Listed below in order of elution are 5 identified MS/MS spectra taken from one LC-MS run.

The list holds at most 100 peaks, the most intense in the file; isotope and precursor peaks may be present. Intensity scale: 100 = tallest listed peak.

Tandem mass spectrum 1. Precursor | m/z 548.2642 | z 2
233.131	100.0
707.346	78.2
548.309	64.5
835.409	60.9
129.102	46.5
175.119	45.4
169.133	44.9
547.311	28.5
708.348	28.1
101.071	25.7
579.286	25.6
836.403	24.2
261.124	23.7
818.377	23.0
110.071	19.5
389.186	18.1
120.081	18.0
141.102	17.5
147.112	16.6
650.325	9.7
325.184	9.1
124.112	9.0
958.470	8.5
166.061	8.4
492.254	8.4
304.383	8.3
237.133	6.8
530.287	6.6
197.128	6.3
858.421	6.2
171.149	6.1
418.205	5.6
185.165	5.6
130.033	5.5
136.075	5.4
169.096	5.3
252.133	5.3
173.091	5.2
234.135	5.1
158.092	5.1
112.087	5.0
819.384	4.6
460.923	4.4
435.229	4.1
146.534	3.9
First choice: M[Oxidation]LQGASGPYR (confidence 0.99)
Mods: oxidation on M1
Molecular formula: C46H74N14O15S
Calculated monoisotopic mass: 1094.5179 Da
Error: -3.7 ppm
Share of listed intensity explained: 57%
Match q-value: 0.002
Observed mass: 1094.514 Da
Fragment matches:
- immonium Q, 101.071
- immonium R-NH3, 112.087
- immonium Y, 136.075
- y1-NH3, 158.092
- y1, 175.119
- b2-CH4SO, 197.128
- a2, 233.131
- a2 iso1, 234.135
- b2, 261.124
- b3-CH4SO, 325.184
- b3, 389.186
- y8++, 418.205
- y3, 435.229
- y4, 492.254
- y5, 579.286
- y6, 650.325
- y7, 707.346
- y7 iso1, 708.348
- y8-NH3, 818.377
- y8-NH3 iso1, 819.384
- y8, 835.409

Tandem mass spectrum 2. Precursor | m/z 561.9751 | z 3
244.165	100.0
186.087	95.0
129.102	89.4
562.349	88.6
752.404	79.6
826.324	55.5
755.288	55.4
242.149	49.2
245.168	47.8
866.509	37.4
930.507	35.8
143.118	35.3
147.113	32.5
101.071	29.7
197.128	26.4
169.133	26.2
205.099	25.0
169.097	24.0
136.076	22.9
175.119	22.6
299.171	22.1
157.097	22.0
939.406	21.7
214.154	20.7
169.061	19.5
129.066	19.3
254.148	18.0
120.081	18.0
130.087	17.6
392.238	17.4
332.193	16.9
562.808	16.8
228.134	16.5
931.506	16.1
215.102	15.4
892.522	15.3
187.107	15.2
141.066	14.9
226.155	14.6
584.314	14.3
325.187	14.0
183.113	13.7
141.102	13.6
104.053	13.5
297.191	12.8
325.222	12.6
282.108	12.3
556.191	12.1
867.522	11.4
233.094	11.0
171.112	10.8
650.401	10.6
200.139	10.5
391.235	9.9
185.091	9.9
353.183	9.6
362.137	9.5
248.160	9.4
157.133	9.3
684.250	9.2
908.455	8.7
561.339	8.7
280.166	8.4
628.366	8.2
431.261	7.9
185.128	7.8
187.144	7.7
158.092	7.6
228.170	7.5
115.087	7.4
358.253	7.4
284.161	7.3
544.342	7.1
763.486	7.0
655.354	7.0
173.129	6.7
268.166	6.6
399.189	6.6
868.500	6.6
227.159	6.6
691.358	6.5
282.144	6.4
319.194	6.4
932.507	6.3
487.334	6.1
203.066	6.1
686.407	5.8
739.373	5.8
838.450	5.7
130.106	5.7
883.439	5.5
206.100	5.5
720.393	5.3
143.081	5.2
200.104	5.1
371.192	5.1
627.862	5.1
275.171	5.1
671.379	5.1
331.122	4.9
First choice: GAVDSPVKPM[Oxidation]AAIVGGAK (confidence 0.90)
Mods: oxidation on M10
Molecular formula: C73H126N20O23S
Calculated monoisotopic mass: 1682.9025 Da
Error: +0.6 ppm
Share of listed intensity explained: 21%
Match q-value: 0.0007
Observed mass: 1682.903 Da
Fragment matches:
- a2, 101.071
- immonium M, 104.053
- b2, 129.066
- y1-H2O, 129.102
- y1-NH3, 130.087
- y1-H2O iso1, 130.106
- y1, 147.113
- a3, 200.139
- b3, 228.134
- y3, 275.171
- y4, 332.193
- y5, 431.261
- y6, 544.342
- y13++, 627.862
- y14++, 671.379
- y10-CH4SO, 866.509
- y10, 930.507
- y10 iso1, 931.506
- y10 iso2, 932.507

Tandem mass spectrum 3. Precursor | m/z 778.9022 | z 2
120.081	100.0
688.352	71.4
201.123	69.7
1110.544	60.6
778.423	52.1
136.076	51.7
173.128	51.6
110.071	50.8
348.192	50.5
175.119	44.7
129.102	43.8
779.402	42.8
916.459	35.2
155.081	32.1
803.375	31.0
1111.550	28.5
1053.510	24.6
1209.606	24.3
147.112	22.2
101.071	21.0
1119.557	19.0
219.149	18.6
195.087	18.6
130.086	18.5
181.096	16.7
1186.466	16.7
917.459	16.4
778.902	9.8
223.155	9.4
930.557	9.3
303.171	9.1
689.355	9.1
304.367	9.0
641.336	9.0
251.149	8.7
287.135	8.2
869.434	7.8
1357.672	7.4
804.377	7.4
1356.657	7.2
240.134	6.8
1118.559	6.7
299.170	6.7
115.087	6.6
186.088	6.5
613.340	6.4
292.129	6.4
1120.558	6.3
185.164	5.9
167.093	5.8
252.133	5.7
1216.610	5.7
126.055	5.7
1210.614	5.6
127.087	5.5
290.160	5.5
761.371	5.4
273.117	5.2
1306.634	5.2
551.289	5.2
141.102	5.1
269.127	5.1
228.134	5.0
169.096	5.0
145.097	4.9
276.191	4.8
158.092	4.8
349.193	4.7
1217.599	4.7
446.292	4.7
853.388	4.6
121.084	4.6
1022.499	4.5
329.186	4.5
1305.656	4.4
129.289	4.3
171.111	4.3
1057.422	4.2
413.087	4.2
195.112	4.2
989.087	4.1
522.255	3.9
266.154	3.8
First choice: SLFVGHLDHNYVR (confidence 0.99)
Mods: none
Molecular formula: C71H105N21O19
Calculated monoisotopic mass: 1555.7896 Da
Error: +0.2 ppm
Share of listed intensity explained: 62%
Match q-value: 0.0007
Observed mass: 1555.790 Da
Fragment matches:
- immonium H, 110.071
- immonium F, 120.081
- immonium F iso1, 121.084
- immonium Y, 136.076
- y1-NH3, 158.092
- internal-GH-CO, 167.093
- a2, 173.128
- y1, 175.119
- internal-GH, 195.087
- b2, 201.123
- internal-HL-CO, 223.155
- internal-HL, 251.149
- b3, 348.192
- b3 iso1, 349.193
- y4, 551.289
- a6, 613.340
- b6, 641.336
- y5, 688.352
- y5 iso1, 689.355
- precursor++, 778.902
- y6, 803.375
- y6 iso1, 804.377
- b8, 869.434
- y7, 916.459
- y7 iso1, 917.459
- y8, 1053.510
- y9, 1110.544
- y9 iso1, 1111.550
- y10, 1209.606
- y10 iso1, 1210.614
- y11, 1356.657
- y11 iso1, 1357.672

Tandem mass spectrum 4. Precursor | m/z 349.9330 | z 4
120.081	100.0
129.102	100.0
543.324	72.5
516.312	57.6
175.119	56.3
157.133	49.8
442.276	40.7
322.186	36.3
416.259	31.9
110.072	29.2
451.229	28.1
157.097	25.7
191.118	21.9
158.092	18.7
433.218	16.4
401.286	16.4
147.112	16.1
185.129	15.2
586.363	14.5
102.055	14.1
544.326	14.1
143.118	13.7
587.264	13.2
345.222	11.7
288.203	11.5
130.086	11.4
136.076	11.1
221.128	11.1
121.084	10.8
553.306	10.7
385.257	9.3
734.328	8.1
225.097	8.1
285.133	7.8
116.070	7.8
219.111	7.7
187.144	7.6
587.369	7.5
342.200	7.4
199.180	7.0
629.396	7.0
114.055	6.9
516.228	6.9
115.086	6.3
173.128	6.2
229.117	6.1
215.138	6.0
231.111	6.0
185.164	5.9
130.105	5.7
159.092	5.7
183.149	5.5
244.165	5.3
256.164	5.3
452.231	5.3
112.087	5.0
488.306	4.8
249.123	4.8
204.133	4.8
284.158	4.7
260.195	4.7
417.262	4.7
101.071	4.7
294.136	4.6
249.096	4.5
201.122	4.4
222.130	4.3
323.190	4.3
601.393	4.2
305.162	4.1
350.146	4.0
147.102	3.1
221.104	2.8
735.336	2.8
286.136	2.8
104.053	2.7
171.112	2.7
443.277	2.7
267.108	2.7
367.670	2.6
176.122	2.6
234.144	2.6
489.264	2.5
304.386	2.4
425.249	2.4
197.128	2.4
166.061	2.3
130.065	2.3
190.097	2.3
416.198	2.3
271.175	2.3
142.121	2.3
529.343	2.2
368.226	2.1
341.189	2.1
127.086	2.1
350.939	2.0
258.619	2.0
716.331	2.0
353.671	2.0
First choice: SHGPHAFLVEFR (confidence 0.99)
Mods: none
Molecular formula: C65H93N19O16
Calculated monoisotopic mass: 1395.7048 Da
Error: -1.3 ppm
Share of listed intensity explained: 33%
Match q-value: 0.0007
Observed mass: 1395.703 Da
Fragment matches:
- immonium E, 102.055
- immonium H, 110.072
- immonium R-NH3, 112.087
- immonium F, 120.081
- immonium F iso1, 121.084
- y1-NH3, 158.092
- y1, 175.119
- y1 iso1, 176.122
- b2, 225.097
- b5++, 258.619
- b6-H2O++, 285.133
- b6++, 294.136
- y2-NH3, 305.162
- y2, 322.186
- y2 iso1, 323.190
- internal-LVE, 342.200
- b7++, 367.670
- y3-H2O, 433.218
- y3, 451.229
- y3 iso1, 452.231
- internal-FLVE, 489.264
- b5, 516.228
- b6, 587.264
- b7-H2O, 716.331
- b7, 734.328
- b7 iso1, 735.336

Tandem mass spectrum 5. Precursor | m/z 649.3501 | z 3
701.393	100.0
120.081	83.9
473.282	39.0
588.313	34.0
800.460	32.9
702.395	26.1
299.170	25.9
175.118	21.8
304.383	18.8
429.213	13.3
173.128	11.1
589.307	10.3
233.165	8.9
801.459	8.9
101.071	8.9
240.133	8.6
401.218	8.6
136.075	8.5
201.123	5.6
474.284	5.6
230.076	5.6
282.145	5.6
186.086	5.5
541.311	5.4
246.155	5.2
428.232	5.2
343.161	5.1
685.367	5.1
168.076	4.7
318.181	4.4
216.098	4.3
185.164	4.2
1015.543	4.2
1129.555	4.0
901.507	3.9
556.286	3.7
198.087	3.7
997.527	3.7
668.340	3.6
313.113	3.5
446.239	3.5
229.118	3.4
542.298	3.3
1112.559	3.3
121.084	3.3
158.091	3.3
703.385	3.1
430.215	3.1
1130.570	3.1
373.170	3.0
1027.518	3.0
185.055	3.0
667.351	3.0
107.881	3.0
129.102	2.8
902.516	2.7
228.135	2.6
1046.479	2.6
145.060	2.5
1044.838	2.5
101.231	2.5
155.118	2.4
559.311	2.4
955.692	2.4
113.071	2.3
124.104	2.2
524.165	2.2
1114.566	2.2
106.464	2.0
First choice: QGLFLGSLDNTVLDNIAR (confidence 0.99)
Mods: none
Molecular formula: C85H140N24O28
Calculated monoisotopic mass: 1945.0269 Da
Error: +0.8 ppm
Share of listed intensity explained: 81%
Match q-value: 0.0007
Observed mass: 1945.028 Da
Fragment matches:
- a1, 101.071
- immonium F, 120.081
- immonium F iso1, 121.084
- internal-GS, 145.060
- a2, 158.091
- b2-H2O, 168.076
- internal-SL-CO, 173.128
- y1, 175.118
- b2, 186.086
- internal-NT-H2O, 198.087
- internal-SL, 201.123
- internal-NT, 216.098
- internal-NI, 228.135
- internal-LD, 229.118
- internal-DN, 230.076
- y2, 246.155
- b3-NH3, 282.145
- b3, 299.170
- internal-GLF, 318.181
- internal-LDN, 343.161
- internal-GSLD, 373.170
- b4-H2O, 428.232
- b4-NH3, 429.213
- b4-NH3 iso1, 430.215
- b4, 446.239
- y4, 473.282
- y4 iso1, 474.284
- b5-H2O, 541.311
- b5-NH3, 542.298
- y5, 588.313
- b7-H2O, 685.367
- y6, 701.393
- y6 iso1, 702.395
- y7, 800.460
- y7 iso1, 801.459
- y8, 901.507
- y8 iso1, 902.516
- y9, 1015.543
- b10-H2O, 1027.518
- y10-H2O, 1112.559
- b11-NH3, 1129.555

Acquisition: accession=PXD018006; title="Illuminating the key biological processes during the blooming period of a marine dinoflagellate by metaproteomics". Source organism: Prorocentrum donghaiense. Conditions of this sample: material: cells (field phytoplankton); setting: coastal sea, dinoflagellate bloom area; extract: tryptic peptides, high-pH reversed-phase fraction. Digestion enzyme: trypsin. Instrument: Q Exactive HF (fragmentation by HCD).